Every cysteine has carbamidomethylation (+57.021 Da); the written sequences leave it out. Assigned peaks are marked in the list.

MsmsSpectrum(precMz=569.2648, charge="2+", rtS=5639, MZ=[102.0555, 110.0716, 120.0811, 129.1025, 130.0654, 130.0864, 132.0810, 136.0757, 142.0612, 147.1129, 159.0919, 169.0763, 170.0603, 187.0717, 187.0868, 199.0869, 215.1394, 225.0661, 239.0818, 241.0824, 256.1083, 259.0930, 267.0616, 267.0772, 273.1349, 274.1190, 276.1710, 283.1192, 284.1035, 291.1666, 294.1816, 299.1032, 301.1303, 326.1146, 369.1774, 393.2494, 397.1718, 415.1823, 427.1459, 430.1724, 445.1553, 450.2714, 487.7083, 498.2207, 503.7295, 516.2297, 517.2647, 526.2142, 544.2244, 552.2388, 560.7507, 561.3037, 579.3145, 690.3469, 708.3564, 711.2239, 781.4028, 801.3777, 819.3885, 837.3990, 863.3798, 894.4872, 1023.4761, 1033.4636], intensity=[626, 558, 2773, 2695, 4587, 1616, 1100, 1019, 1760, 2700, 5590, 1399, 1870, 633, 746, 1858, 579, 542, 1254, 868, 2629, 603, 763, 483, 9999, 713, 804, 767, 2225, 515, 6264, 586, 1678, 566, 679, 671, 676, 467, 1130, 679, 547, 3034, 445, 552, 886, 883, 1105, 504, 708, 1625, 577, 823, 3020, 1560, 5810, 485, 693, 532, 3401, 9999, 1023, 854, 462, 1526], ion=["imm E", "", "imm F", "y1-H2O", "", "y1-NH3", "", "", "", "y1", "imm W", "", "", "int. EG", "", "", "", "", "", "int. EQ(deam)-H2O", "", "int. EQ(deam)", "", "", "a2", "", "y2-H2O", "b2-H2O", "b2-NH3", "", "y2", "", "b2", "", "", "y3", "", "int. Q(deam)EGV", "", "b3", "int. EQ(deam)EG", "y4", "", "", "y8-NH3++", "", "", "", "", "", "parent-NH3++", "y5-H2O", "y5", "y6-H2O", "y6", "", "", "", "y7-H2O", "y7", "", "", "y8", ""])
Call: NWEQ(deam)EGVFK [99%]
Elemental formula: C52H72N12O17
Theoretical neutral mass: 1136.5138 Da
Precursor error: +1.1 ppm
Stretches of unproven order: none

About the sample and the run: The sample was prepared from Homo sapiens. Experimental condition: material: stimulated saliva; extract: LysC and trypsin digest; method: nano-LC C18 reversed phase, Q Exactive HF, top12 DDA HCD. Protein cleavage by trypsin. The method of fragmentation was HCD.